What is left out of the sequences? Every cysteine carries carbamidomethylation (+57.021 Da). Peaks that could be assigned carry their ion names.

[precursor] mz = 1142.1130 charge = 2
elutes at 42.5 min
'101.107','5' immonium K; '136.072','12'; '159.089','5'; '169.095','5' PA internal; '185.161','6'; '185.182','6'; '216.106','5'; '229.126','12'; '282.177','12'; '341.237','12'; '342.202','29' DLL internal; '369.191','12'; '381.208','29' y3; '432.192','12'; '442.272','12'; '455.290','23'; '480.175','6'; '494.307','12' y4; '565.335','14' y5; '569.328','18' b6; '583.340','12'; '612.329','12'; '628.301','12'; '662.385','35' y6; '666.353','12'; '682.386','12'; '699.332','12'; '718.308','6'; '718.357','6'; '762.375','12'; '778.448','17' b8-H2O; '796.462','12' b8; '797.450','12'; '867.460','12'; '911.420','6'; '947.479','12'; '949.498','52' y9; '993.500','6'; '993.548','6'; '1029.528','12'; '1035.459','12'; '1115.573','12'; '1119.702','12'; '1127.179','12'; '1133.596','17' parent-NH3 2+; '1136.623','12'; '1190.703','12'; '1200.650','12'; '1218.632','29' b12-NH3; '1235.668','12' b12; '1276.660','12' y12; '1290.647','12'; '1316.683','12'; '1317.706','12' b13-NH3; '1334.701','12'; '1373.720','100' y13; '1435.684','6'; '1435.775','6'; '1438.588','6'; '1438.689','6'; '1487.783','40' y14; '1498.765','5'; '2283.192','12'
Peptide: ALGVDLLNNPDLVATDPAISFK
Probability: 90%
PTMs: none
Chemical formula: C103H167N25O33
Calculated mass: 2282.2158 Da
Intensity explained: 50%
Cleavages seen: 10 of 21
Organism: Actinidia chinensis
Precursor neutral mass: 2282.211 Da
Residues the ladder does not order: A1-L6, L7-N8, D11-L12, A14-D16, S20-K22

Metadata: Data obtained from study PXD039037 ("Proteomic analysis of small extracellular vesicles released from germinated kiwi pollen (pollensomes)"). Biological source: Actinidia chinensis. Recorded for this sample: material: extracellular vesicles from pollen; treatment: germinated pollen; medium: germination medium (10% sucrose, boric acid, calcium nitrate). Proteins were cut into peptides with trypsin. Instrument | TripleTOF 6600.